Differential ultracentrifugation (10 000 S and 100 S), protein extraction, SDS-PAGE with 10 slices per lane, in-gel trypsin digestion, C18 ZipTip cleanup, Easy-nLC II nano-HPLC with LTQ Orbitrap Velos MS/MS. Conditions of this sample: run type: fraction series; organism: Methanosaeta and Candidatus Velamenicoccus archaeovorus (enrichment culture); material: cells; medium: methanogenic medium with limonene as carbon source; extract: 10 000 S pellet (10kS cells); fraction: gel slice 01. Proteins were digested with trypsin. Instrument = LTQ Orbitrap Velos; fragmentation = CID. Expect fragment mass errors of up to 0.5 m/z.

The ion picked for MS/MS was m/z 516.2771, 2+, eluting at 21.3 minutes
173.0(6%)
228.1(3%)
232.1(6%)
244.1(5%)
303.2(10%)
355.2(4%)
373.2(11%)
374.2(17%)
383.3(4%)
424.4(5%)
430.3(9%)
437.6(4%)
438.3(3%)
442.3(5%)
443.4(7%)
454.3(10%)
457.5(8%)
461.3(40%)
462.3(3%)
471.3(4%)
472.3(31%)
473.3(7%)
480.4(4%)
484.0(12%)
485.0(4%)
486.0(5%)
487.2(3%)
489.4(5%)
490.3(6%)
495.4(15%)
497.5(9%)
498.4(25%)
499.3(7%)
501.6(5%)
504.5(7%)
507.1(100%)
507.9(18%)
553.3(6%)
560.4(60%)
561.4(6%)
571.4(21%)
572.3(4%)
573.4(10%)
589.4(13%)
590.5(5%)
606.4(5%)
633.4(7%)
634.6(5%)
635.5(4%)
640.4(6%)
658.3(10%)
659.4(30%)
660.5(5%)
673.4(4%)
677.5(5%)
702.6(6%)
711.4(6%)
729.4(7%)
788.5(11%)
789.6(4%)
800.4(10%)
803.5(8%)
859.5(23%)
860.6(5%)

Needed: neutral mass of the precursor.
The calculation (m/z − 1.00728) × 2 returns 1030.540 Da.

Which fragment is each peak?
232.1 → y2 +GR
303.2 → y3 +A
374.2 → y4 +A
461.3 → y5 +S
560.4 → y6 +V
659.4 → y7 +V
788.5 → y8 +E
859.5 → y9 +A
430.3 → y9++
173.0 → b2 +TA
244.1 → b3 +A
373.2 → b4 +E
472.3 → b5 +V
571.4 → b6 +V
658.3 → b7 +S
729.4 → b8 +A
800.4 → b9 +A
355.2 → b4-H2O
454.3 → b5-H2O
553.3 → b6-H2O
640.4 → b7-H2O
711.4 → b8-H2O
507.1 → parent-H2O++
462.3 → y5 isotope
473.3 → b5 isotope
561.4 → y6 isotope
572.3 → b6 isotope
660.5 → y7 isotope
789.6 → y8 isotope
860.6 → y9 isotope

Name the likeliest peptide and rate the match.
TAAEVVSAAGR, firm

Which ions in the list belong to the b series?
b2, b3, b4, b5, b6, b7, b8 and b9.

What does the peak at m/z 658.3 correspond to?
The ion b7 accounts for m/z 658.3: the first 7 residues (TAAEVVS), charge 1+.

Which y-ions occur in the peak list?
y2, y3, y4, y5, y6, y7, y8 and y9.

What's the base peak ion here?
Ion: parent-H2O++. m/z: 507.1. Corresponds to the whole peptide after loss of water.